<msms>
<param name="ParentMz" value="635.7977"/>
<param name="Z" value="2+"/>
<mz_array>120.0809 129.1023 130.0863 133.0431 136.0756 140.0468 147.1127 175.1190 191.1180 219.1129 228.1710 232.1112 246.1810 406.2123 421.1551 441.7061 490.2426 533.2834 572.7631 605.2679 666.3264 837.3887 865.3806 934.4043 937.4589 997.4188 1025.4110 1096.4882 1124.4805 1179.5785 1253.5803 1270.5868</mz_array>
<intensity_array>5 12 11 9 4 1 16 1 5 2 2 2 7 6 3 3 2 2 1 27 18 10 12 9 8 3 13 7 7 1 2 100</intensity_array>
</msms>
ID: AFDRDPYC(+57.02)VK
Probability correct: 99%
Lower-ranked matches: nothing close
Theoretical neutral mass: 1269.5812 Da | Error: -0.3 ppm | Share of listed intensity explained: 93% | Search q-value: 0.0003 | Organism: Nematostella vectensis | Stretches of unproven order: A1-F2, P6-Y7
Annotation:
120.0809  imm F
129.1023  y1-H2O
130.0863  y1-NH3
133.0431  imm C(cam)
136.0756  imm Y
147.1127  y1
191.1180  a2
219.1129  b2
228.1710  y2-H2O
246.1810  y2
406.2123  y3
421.1551  int PYC(+57.02)
490.2426  b4
605.2679  b5
666.3264  y5
837.3887  a7
865.3806  b7
937.4589  y7
997.4188  a8
1025.4110  b8
1096.4882  a9
1124.4805  b9
1270.5868  prec

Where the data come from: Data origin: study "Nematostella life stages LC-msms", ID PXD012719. In terms of species, the sample is from Nematostella vectensis. Peptides were produced with trypsin as the protease. Spectra were acquired on Q Exactive. Note that fragments of known charge are reported as if singly charged.